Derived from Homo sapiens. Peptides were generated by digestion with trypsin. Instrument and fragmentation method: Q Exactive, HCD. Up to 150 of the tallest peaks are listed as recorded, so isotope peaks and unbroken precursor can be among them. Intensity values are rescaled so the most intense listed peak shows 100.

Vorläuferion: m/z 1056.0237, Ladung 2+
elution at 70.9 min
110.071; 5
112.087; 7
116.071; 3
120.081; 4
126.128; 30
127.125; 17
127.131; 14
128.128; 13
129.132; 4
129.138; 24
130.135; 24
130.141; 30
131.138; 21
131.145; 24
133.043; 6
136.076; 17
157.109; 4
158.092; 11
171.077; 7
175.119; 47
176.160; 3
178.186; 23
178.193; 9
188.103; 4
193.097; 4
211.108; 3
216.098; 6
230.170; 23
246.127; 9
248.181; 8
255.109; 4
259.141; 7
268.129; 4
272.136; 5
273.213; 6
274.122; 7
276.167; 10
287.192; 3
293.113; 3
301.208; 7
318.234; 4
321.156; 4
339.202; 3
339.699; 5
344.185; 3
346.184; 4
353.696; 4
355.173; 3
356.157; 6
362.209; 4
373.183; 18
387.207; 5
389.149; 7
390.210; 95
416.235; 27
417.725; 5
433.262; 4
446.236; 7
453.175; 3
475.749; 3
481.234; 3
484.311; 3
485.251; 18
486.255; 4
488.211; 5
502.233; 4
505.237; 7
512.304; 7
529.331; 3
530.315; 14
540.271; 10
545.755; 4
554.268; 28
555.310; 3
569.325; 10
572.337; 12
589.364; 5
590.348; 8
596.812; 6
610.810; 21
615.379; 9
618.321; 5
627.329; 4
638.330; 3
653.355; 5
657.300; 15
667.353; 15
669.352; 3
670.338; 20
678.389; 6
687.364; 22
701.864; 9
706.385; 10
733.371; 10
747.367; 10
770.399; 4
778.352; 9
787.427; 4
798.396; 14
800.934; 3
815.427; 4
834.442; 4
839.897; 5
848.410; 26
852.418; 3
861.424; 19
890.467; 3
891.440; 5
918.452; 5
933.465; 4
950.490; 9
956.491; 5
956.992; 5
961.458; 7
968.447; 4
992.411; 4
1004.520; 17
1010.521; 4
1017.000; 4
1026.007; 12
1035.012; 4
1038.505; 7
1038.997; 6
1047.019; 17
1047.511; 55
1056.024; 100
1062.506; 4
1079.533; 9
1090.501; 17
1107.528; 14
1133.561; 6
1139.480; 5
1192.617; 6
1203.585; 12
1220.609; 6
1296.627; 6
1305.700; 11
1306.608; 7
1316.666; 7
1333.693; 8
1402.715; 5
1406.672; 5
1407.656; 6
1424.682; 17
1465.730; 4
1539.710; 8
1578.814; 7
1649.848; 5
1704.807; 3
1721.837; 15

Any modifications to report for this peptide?
Yes, this peptide carries a TMT 6/10/11-plex tag on the N-terminus and carbamidomethylation on C10.

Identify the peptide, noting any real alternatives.
(tmt)-ADRDQYELLC(cam)LDNTR, probability 99%

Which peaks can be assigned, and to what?
  112.087 R-NH3 immonium
  126.128 tag reporter
  127.125 tag reporter
  127.131 tag reporter
  128.128 tag reporter
  129.132 tag reporter
  129.138 tag reporter
  130.135 tag reporter
  130.141 tag reporter
  131.138 tag reporter
  131.145 tag reporter
  133.043 C(cam) immonium
  136.076 Y immonium
  157.109 y1-H2O
  158.092 y1-NH3
  175.119 y1
  188.103 internal NT-CO
  216.098 internal NT
  230.170 tag ion
  246.127 internal LC(cam)-CO
  259.141 y2-NH3
  272.136 internal DR
  273.213 a1
  274.122 internal LC(cam)
  276.167 y2
  293.113 internal YE
  301.208 b1
  373.183 y3-NH3
  387.207 internal LLC(cam)
  389.149 internal C(cam)LD
  390.210 y3
  416.235 b2
  488.211 y4-NH3
  502.233 internal LC(cam)LD
  505.237 y4
  545.755 b7-NH3^2+
  554.268 b7^2+
  555.310 b3-NH3
  572.337 b3
  610.810 b8^2+
  618.321 y5
  667.353 b9^2+
  669.352 b4-H2O
  670.338 b4-NH3
  687.364 b4
  747.367 b10^2+
  778.352 y6
  787.427 a5
  798.396 b5-NH3
  815.427 b5
  839.897 y13-NH3^2+
  848.410 y13^2+
  852.418 b12-H2O^2+
  861.424 b12^2+
  891.440 y7
  918.452 b13^2+
  961.458 b6-NH3
  1004.520 y8
  1047.019 p-H2O^2+
  1047.511 p-NH3^2+
  1056.024 p^2+
  1079.533 a7
  1090.501 b7-NH3
  1107.528 b7
  1133.561 y9
  1192.617 a8
  1203.585 b8-NH3
  1220.609 b8
  1296.627 y10
  1305.700 a9
  1316.666 b9-NH3
  1333.693 b9
  1406.672 y11-H2O
  1407.656 y11-NH3
  1424.682 y11
  1539.710 y12
  1704.807 b12-NH3
  1721.837 b12

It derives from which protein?
Serotransferrin (TF, P02787), residues 237 to 251.

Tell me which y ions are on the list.
y1, y2, y3, y4, y5, y6, y7, y8, y9, y10, y11, y12 and y13.

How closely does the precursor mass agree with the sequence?
That is an error of +0.6 ppm, since the calculated m/z is 1056.0231.